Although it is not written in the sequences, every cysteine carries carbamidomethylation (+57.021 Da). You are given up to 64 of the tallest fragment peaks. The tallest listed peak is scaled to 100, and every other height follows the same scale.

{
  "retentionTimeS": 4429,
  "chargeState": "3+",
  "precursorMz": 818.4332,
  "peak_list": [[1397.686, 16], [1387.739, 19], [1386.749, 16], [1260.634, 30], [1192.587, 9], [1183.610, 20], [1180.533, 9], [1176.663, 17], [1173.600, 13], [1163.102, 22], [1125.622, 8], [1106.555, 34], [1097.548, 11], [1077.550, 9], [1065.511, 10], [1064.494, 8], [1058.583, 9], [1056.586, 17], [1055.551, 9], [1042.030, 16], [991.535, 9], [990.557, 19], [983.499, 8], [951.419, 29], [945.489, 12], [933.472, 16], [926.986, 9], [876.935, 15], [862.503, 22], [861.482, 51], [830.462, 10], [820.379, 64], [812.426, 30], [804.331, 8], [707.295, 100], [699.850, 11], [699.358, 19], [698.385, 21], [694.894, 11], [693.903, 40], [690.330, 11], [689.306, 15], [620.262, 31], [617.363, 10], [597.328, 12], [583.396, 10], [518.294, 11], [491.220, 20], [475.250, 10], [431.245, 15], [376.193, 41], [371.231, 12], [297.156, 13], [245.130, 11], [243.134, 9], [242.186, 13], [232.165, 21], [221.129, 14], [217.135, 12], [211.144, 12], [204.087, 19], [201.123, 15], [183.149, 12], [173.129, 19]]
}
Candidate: KLETELQTLHSDLDELLNE(me)AK [55%]; else KLETELQTLHSDLDELLNEAK(me) [20%]; else none of these [25%]
Neutral mass: 2452.278 Da
Labelled peaks under the best match: 475.25 = y(4); 830.46 = y(7) +ELL; 945.49 = y(8) +D; 1058.58 = y(9) +L; 1173.60 = y(10) +D; 1260.63 = y(11) +S; 1397.69 = y(12) +H; 699.36 = y(12)^2; 926.99 = y(16)^2; 1042.03 = y(18)^2 +TE; 1106.56 = y(19)^2 +E; 1163.10 = y(20)^2 +L; 242.19 = b(2) +KL; 371.23 = b(3) +E; 1056.59 = b(9); 597.33 = b(10)^2 +H; 812.43 = b(14)^2; 876.94 = b(15)^2 +E; 933.47 = b(16)^2 +L; 201.12 = y(2)-NH3; 1097.55 = y(19)-H2O^2

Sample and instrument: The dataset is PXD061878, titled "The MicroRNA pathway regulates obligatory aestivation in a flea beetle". The biological material was derived from Psylliodes chrysocephalus. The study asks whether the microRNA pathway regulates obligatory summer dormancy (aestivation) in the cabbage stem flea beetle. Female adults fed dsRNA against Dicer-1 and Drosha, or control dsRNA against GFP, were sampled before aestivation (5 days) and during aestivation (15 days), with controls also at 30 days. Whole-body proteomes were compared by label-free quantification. Conditions of this sample: material: whole body, adult females (pool of 4). Protease: trypsin. Fragment spectra were generated by HCD and measured on Q Exactive.